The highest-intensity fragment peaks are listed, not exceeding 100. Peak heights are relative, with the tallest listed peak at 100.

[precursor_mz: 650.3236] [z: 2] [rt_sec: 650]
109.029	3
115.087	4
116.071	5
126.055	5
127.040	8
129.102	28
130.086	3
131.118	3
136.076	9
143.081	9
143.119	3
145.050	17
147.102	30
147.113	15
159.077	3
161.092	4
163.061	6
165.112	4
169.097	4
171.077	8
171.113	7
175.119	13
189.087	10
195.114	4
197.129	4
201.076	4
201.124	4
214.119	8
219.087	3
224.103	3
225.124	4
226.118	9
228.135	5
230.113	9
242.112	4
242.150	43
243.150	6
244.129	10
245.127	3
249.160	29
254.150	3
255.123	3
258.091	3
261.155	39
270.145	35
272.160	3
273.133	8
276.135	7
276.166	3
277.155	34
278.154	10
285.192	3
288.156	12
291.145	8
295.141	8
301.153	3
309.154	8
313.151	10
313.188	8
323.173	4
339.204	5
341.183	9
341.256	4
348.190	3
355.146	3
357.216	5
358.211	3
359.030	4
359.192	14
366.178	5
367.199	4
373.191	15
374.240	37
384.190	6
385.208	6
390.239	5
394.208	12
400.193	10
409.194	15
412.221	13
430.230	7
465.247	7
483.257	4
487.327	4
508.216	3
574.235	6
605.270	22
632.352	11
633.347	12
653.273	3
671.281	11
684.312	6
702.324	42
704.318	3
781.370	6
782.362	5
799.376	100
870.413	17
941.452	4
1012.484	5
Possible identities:
1. STVAAAPPPC[Carbamidomethyl]SNK: confident
Error: +2.9 ppm; Intensity explained: 49%; Bond coverage: 11 of 12; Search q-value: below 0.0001; Protein match: Nephrocystin 3-like N-terminal domain-containing protein (CHLRE_01g039500v5, A0A2K3E799); Taxon: Chlamydomonas reinhardtii; Precursor neutral mass: 1298.633 Da
Fragment ions: 129.102 -> y1-H2O+ | 130.086 -> y1-NH3+ | 147.113 -> y1+ | 161.092 -> a2+ | 171.077 -> b2-H2O+ | 189.087 -> b2+ | 214.119 -> internal-AAA | 242.150 -> internal-VAA | 244.129 -> y2-NH3+ | 254.150 -> internal-TVA-H2O | 261.155 -> y2+ | 270.145 -> b3-H2O+ | 272.160 -> internal-TVA | 288.156 -> b3+ | 313.188 -> internal-VAAA | 341.183 -> b4-H2O+ | 348.190 -> y3+ | 355.146 -> internal-PPC[Carbamidomethyl] | 359.192 -> b4+ | 400.193 -> y7++ | 412.221 -> b5-H2O+ | 430.230 -> b5+ | 483.257 -> b6-H2O+ | 508.216 -> y4+ | 605.270 -> y5+ | 653.273 -> internal-PPPC[Carbamidomethyl]SN | 684.312 -> y6-H2O+ | 702.324 -> y6+ | 781.370 -> y7-H2O+ | 799.376 -> y7+ | 870.413 -> y8+ | 941.452 -> y9+ | 1012.484 -> y10+

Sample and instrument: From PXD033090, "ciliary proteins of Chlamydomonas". Species sampled: Chlamydomonas reinhardtii. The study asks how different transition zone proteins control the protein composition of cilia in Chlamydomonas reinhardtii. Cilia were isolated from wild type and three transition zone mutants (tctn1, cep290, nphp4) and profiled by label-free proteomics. Proteins were cut into peptides with trypsin. Measured on Q Exactive HF (HCD).